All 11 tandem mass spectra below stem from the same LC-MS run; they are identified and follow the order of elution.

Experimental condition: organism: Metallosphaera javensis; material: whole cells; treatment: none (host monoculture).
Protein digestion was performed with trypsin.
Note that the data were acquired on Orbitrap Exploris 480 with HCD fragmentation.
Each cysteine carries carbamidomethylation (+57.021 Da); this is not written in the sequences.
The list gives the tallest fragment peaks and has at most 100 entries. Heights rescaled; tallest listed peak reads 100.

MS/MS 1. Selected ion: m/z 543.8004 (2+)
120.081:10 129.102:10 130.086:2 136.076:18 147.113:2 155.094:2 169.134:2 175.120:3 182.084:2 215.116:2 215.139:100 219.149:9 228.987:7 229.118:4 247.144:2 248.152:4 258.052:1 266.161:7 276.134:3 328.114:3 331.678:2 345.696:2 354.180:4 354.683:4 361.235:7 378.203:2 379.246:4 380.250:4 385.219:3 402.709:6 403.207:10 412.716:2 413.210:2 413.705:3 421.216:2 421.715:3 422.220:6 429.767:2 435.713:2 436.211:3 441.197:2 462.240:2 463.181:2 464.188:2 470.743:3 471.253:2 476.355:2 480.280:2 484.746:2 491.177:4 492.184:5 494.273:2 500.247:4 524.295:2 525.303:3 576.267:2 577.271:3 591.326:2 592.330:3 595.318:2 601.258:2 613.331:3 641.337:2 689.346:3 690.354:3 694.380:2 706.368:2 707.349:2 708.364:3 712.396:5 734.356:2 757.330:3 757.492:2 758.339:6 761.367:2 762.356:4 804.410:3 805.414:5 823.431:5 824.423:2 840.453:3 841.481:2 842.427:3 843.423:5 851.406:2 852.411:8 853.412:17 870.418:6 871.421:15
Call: VFQVLDHTK (90%)
PTMs: none
Mass error: -0.6 ppm
Order taken from the database: H7-T8
Peak labels: [(147.113, "y1+"), (385.219, "y3+"), (500.247, "y4+"), (613.331, "y5+"), (712.396, "y6+"), (840.453, "y7+"), (494.273, "y8++"), (247.144, "b2+"), (470.743, "b8++"), (129.102, "y1-H2O+"), (130.086, "y1-NH3+"), (595.318, "y5-H2O+"), (694.380, "y6-H2O+"), (823.431, "y7-NH3+"), (462.240, "b8-NH3++"), (219.149, "a2+"), (120.081, "F immonium")]

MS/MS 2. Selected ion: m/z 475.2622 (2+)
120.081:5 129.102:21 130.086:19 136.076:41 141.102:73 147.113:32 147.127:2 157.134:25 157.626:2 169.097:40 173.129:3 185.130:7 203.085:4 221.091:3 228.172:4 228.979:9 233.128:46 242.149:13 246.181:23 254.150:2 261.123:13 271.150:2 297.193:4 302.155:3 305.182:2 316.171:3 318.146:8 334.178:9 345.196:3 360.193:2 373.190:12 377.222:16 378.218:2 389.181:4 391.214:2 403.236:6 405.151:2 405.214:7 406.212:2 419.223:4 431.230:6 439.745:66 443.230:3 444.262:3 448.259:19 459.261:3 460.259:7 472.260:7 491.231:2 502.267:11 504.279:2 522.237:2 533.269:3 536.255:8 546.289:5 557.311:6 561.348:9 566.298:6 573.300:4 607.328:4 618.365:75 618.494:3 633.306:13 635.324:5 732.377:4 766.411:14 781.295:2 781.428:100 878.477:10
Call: APYGLAMVK (99%)
PTMs: none
Mass error: -0.4 ppm
Order taken from the database: none
Peak labels: [(147.113, "y1+"), (246.181, "y2+"), (377.222, "y3+"), (448.259, "y4+"), (561.348, "y5+"), (618.365, "y6+"), (781.428, "y7+"), (391.214, "y7++"), (878.477, "y8+"), (439.745, "y8++"), (169.097, "b2+"), (389.181, "b4+"), (502.267, "b5+"), (573.300, "b6+"), (129.102, "y1-H2O+"), (130.086, "y1-NH3+"), (228.172, "y2-H2O+"), (360.193, "y3-NH3+"), (431.230, "y4-NH3+"), (141.102, "a2+"), (157.134, "int LA-CO"), (185.130, "int LA"), (203.085, "int AM"), (221.091, "int YG"), (233.128, "int PY-CO"), (242.149, "int GLA"), (261.123, "int PY"), (302.155, "int AMV"), (316.171, "int LAM"), (318.146, "int PYG"), (334.178, "int YGL"), (373.190, "int GLAM"), (405.214, "int YGLA"), (633.306, "int PYGLAM"), (136.076, "Y immonium")]

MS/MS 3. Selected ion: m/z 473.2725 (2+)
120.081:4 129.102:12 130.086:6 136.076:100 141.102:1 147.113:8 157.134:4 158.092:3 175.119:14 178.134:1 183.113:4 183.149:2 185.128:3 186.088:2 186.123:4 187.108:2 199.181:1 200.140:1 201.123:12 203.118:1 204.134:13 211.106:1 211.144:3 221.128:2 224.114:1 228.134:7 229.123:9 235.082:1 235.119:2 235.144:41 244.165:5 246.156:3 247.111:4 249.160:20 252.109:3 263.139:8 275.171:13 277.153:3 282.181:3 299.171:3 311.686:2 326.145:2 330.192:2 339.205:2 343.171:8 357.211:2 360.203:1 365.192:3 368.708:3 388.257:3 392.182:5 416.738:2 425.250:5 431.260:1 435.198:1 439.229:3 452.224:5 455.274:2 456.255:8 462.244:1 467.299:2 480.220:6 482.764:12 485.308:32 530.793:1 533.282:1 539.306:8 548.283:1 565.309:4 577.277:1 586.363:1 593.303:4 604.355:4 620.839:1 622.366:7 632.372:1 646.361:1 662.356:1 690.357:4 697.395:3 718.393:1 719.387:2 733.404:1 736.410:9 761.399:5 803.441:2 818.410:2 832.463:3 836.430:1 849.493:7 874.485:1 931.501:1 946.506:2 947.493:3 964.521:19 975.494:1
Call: IAELAGFPK (90%)
PTMs: none
Mass error: -2.8 ppm
Order taken from the database: L4-F7
Peak labels: [(147.113, "y1+"), (244.165, "y2+"), (632.372, "y6+"), (832.463, "y8+"), (416.738, "y8++"), (185.128, "b2+"), (129.102, "y1-H2O+"), (130.086, "y1-NH3+"), (157.134, "a2+"), (120.081, "F immonium")]

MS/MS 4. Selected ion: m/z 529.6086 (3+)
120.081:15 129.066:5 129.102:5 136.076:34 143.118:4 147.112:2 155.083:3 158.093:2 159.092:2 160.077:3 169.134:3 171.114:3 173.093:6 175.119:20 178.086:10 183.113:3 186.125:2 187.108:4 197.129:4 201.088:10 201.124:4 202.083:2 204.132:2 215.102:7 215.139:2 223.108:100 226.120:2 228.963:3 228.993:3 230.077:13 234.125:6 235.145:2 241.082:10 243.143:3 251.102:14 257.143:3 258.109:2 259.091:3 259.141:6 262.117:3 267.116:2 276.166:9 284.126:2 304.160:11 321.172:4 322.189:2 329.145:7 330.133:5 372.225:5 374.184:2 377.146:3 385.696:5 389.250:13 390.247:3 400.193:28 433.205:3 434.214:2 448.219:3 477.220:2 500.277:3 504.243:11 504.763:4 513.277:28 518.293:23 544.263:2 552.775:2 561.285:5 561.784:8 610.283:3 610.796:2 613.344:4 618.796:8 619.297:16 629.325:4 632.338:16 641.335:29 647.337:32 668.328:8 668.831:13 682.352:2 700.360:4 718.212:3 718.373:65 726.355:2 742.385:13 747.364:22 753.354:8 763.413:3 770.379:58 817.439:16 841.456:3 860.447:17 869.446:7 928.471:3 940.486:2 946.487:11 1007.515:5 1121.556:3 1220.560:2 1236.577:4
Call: RQDLQEVAEELTR (99%)
PTMs: none
Mass error: -1.3 ppm
Order taken from the database: R1-D3
Peak labels: [(175.119, "y1+"), (276.166, "y2+"), (389.250, "y3+"), (518.293, "y4+"), (647.337, "y5+"), (718.373, "y6+"), (817.439, "y7+"), (946.487, "y8+"), (400.193, "b3+"), (513.277, "b4+"), (257.143, "b4++"), (641.335, "b5+"), (321.172, "b5++"), (770.379, "b6+"), (385.696, "b6++"), (869.446, "b7+"), (940.486, "b8+"), (158.093, "y1-NH3+"), (259.141, "y2-NH3+"), (372.225, "y3-NH3+"), (186.125, "y3-H2O++"), (500.277, "y4-H2O+"), (629.325, "y5-H2O+"), (700.360, "y6-H2O+"), (928.471, "y8-H2O+"), (753.354, "b6-NH3+"), (613.344, "a5+"), (742.385, "a6+"), (841.456, "a7+"), (143.118, "int VA-CO"), (171.114, "int VA"), (173.093, "int AE-CO"), (197.129, "int LT-H2O"), (201.088, "int AE"), (215.139, "int LT"), (241.082, "int EE-H2O"), (258.109, "int QE"), (259.091, "int EE")]

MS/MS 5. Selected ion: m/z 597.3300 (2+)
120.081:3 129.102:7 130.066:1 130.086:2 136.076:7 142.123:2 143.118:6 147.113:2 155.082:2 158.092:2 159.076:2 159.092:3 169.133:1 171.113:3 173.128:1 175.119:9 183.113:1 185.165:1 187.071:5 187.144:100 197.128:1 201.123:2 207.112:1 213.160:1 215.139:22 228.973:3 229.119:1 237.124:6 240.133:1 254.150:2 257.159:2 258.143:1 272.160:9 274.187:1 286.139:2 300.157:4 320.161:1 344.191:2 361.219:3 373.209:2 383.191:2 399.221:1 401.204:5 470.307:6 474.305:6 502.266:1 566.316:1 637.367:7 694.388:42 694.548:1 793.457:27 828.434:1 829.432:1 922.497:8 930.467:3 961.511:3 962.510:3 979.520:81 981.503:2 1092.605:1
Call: TLGEVGYLSVR (99%)
PTMs: none
Mass error: +0.2 ppm
Order taken from the database: none
Peak labels: [(175.119, "y1+"), (274.187, "y2+"), (361.219, "y3+"), (474.305, "y4+"), (637.367, "y5+"), (694.388, "y6+"), (793.457, "y7+"), (922.497, "y8+"), (979.520, "y9+"), (1092.605, "y10+"), (215.139, "b2+"), (272.160, "b3+"), (401.204, "b4+"), (158.092, "y1-NH3+"), (257.159, "y2-NH3+"), (344.191, "y3-NH3+"), (961.511, "y9-H2O+"), (197.128, "b2-H2O+"), (254.150, "b3-H2O+"), (383.191, "b4-H2O+"), (187.144, "a2+"), (373.209, "a4+"), (143.118, "int LG-CO"), (159.076, "int GE-CO"), (171.113, "int LG"), (173.128, "int LS-CO"), (183.113, "int LS-H2O"), (187.071, "int GE"), (201.123, "int LS"), (229.119, "int EV"), (286.139, "int GEV"), (300.157, "int LGE"), (320.161, "int VGY"), (399.221, "int LGEV"), (136.076, "Y immonium"), (962.510, "y9-H2O+ 13C")]

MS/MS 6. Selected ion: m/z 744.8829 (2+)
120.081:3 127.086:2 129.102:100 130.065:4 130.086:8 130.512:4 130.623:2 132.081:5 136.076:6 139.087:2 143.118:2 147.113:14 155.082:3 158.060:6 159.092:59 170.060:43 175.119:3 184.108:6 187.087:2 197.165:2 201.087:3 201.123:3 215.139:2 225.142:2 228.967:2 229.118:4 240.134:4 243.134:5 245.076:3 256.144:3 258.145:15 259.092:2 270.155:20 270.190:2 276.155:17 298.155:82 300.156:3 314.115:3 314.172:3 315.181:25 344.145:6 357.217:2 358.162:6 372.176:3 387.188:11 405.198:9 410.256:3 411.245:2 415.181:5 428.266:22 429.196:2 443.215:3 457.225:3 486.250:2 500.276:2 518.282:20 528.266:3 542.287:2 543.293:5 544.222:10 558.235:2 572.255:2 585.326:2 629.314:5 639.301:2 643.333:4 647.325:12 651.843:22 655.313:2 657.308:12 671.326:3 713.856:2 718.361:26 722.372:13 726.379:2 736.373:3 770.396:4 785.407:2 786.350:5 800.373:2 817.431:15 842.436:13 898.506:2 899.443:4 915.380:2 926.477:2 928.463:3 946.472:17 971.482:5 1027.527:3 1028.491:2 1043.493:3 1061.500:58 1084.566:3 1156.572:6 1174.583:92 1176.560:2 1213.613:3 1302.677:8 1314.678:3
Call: WKIDEVAELEEK (99%)
PTMs: none
Mass error: +0.3 ppm
Order taken from the database: none
Peak labels: [(147.113, "y1+"), (276.155, "y2+"), (405.198, "y3+"), (518.282, "y4+"), (647.325, "y5+"), (718.361, "y6+"), (817.431, "y7+"), (946.472, "y8+"), (1061.500, "y9+"), (1174.583, "y10+"), (1302.677, "y11+"), (651.843, "y11++"), (315.181, "b2+"), (428.266, "b3+"), (543.293, "b4+"), (842.436, "b7+"), (971.482, "b8+"), (486.250, "b8++"), (1084.566, "b9+"), (1213.613, "b10+"), (129.102, "y1-H2O+"), (130.086, "y1-NH3+"), (258.145, "y2-H2O+"), (387.188, "y3-H2O+"), (500.276, "y4-H2O+"), (629.314, "y5-H2O+"), (928.463, "y8-H2O+"), (1043.493, "y9-H2O+"), (1156.572, "y10-H2O+"), (643.333, "y11-NH3++"), (298.155, "b2-NH3+"), (410.256, "b3-H2O+"), (655.313, "b5-NH3+"), (736.373, "precursor-NH3++"), (201.087, "int AE"), (201.123, "int ID-CO"), (215.139, "int EL-CO"), (229.118, "int ID"), (243.134, "int EL"), (245.076, "int DE"), (259.092, "int EE"), (300.156, "int EVA"), (314.172, "int AEL"), (344.145, "int DEV"), (358.162, "int IDE"), (372.176, "int ELE"), (415.181, "int DEVA"), (429.196, "int EVAE"), (443.215, "int AELE"), (159.092, "W immonium")]

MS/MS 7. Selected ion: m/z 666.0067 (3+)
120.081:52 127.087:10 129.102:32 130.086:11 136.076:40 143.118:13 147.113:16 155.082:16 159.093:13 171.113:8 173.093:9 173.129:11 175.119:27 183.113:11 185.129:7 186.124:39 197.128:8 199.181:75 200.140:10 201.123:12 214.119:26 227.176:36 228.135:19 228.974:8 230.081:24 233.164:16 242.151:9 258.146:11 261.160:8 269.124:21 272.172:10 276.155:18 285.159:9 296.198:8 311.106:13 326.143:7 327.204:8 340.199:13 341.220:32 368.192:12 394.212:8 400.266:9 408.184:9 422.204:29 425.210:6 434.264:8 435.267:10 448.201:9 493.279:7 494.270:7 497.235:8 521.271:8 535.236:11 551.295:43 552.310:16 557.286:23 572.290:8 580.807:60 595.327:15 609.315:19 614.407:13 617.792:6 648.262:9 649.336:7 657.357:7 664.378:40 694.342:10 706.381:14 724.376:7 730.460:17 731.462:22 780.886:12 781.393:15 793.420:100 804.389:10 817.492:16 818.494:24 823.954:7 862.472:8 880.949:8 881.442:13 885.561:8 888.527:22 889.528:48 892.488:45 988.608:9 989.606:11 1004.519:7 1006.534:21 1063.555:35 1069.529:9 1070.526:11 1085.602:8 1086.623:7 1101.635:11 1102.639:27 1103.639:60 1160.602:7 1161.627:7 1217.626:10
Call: YM(ox)LQVDEDTGTITIKPR (90%)
PTMs: oxidation on M2
Mass error: -0.0 ppm
Order taken from the database: Y1-M2, L3-E7, D8-T9, G10-I12, T13-I14
Peak labels: [(175.119, "y1+"), (272.172, "y2+"), (400.266, "y3+"), (614.407, "y5+"), (885.561, "y8+"), (1101.635, "y10+"), (311.106, "b2+"), (136.076, "Y immonium")]

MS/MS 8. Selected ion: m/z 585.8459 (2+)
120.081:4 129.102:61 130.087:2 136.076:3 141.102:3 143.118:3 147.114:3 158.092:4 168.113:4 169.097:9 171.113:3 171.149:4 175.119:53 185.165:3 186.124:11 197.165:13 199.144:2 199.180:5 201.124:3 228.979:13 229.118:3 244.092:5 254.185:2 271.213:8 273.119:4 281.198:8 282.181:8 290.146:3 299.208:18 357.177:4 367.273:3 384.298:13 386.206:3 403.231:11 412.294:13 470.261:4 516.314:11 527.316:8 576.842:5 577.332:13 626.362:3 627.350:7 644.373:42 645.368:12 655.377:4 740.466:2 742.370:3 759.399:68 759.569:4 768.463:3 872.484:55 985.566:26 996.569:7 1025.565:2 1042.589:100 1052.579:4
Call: KGLIDQILDR (99%)
PTMs: none
Mass error: +0.4 ppm
Order taken from the database: none
Peak labels: [(175.119, "y1+"), (290.146, "y2+"), (403.231, "y3+"), (516.314, "y4+"), (644.373, "y5+"), (759.399, "y6+"), (872.484, "y7+"), (985.566, "y8+"), (1042.589, "y9+"), (186.124, "b2+"), (299.208, "b3+"), (412.294, "b4+"), (527.316, "b5+"), (655.377, "b6+"), (768.463, "b7+"), (996.569, "b9+"), (158.092, "y1-NH3+"), (273.119, "y2-NH3+"), (386.206, "y3-NH3+"), (626.362, "y5-H2O+"), (627.350, "y5-NH3+"), (742.370, "y6-NH3+"), (1025.565, "y9-NH3+"), (168.113, "b2-H2O+"), (169.097, "b2-NH3+"), (281.198, "b3-H2O+"), (282.181, "b3-NH3+"), (271.213, "a3+"), (384.298, "a4+"), (740.466, "a7+"), (576.842, "precursor-H2O++"), (577.332, "precursor-NH3++"), (143.118, "int GL-CO"), (171.113, "int GL"), (201.124, "int ID-CO"), (229.118, "int ID"), (244.092, "int DQ"), (357.177, "int IDQ"), (470.261, "int LIDQ")]

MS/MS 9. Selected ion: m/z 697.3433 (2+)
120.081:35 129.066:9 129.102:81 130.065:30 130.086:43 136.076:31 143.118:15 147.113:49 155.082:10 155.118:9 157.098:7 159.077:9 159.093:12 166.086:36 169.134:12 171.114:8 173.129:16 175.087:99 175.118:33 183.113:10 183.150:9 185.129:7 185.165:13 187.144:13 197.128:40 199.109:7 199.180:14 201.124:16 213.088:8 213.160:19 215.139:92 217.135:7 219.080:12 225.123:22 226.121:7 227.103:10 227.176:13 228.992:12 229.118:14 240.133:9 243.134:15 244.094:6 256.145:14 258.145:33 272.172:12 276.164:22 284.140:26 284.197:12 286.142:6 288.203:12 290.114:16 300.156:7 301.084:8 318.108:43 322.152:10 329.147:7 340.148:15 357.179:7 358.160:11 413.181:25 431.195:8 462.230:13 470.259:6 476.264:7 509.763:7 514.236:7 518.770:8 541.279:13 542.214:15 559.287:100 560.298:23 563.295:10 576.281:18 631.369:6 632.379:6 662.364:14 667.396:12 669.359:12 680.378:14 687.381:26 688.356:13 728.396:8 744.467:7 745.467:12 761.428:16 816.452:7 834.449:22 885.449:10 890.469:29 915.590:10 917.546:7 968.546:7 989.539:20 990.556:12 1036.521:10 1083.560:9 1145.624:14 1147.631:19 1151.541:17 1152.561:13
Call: TGDMVEVVSGPFR (90%)
PTMs: none
Mass error: +0.9 ppm
Order taken from the database: T1-G2, D3-M4, G10-F12
Peak labels: [(175.118, "y1+"), (476.264, "y4+"), (563.295, "y5+"), (662.364, "y6+"), (761.428, "y7+"), (890.469, "y8+"), (989.539, "y9+"), (159.077, "b2+"), (120.081, "F immonium")]

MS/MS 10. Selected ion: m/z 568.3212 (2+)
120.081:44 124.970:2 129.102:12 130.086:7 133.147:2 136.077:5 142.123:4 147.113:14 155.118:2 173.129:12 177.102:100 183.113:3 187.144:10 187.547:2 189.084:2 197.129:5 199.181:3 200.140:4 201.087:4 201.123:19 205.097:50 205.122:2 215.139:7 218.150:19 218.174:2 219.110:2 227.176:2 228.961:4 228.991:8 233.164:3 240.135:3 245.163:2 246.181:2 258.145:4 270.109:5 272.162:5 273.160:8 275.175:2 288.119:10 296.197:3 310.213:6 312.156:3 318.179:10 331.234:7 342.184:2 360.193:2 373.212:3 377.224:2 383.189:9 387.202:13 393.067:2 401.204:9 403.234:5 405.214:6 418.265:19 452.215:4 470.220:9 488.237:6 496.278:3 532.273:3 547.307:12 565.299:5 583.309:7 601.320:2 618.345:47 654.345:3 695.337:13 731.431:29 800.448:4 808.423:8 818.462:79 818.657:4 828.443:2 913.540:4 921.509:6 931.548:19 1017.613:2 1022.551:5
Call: GFLSIAESIAK (99%)
PTMs: none
Mass error: -0.6 ppm
Order taken from the database: G1-F2
Peak labels: [(147.113, "y1+"), (218.150, "y2+"), (331.234, "y3+"), (418.265, "y4+"), (547.307, "y5+"), (618.345, "y6+"), (731.431, "y7+"), (818.462, "y8+"), (931.548, "y9+"), (205.097, "b2+"), (318.179, "b3+"), (405.214, "b4+"), (129.102, "y1-H2O+"), (130.086, "y1-NH3+"), (200.140, "y2-H2O+"), (201.123, "y2-NH3+"), (601.320, "y6-NH3+"), (800.448, "y8-H2O+"), (913.540, "y9-H2O+"), (387.202, "b4-H2O+"), (177.102, "a2+"), (201.087, "int AE"), (270.109, "int AES-H2O"), (272.162, "int SIA"), (288.119, "int AES"), (401.204, "int SIAE"), (120.081, "F immonium")]

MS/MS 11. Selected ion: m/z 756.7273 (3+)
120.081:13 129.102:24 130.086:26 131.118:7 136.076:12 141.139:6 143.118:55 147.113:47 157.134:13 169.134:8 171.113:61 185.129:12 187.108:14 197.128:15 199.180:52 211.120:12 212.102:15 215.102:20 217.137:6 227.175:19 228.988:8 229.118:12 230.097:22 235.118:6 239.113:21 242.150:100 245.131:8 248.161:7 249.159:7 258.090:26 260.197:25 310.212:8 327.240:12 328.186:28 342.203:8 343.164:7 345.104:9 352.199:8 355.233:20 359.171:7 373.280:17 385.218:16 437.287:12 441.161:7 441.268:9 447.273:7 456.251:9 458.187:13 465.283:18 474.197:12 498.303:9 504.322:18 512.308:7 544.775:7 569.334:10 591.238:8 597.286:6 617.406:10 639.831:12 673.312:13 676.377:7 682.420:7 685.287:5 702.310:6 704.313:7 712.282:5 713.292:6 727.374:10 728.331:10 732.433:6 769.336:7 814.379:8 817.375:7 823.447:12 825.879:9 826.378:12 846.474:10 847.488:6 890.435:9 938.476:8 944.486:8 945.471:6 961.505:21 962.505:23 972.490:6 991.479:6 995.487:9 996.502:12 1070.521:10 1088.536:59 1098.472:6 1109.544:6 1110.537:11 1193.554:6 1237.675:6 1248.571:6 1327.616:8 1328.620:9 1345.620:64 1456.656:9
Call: GLALIDVLQPCPTYNDIHTK (99%)
PTMs: only the fixed ones
Mass error: -0.9 ppm
Order taken from the database: G1-L2, I5-V7, L8-Q9, N15-D16
Peak labels: [(147.113, "y1+"), (248.161, "y2+"), (385.218, "y3+"), (498.303, "y4+"), (727.374, "y6+"), (890.435, "y7+"), (991.479, "y8+"), (1088.536, "y9+"), (544.775, "y9++"), (1248.571, "y10+"), (1345.620, "y11+"), (673.312, "y11++"), (171.113, "b2+"), (242.150, "b3+"), (355.233, "b4+"), (682.420, "b7+"), (129.102, "y1-H2O+"), (130.086, "y1-NH3+"), (1070.521, "y9-H2O+"), (1327.616, "y11-H2O+"), (1456.656, "y12-NH3+"), (728.331, "y12-H2O++"), (143.118, "a2+"), (327.240, "a4+"), (157.134, "int LA-CO"), (185.129, "int LA"), (187.108, "int DV-CO"), (199.180, "int LI-CO"), (211.120, "int HT-CO"), (215.102, "int DV"), (227.175, "int LI"), (229.118, "int ID"), (230.097, "int PC-CO"), (239.113, "int HT"), (258.090, "int PC"), (328.186, "int IDV"), (342.203, "int LID"), (343.164, "int NDI"), (352.199, "int IHT"), (441.268, "int LIDV"), (591.238, "int PTYND"), (136.076, "Y immonium"), (1328.620, "y11-H2O+ 13C")]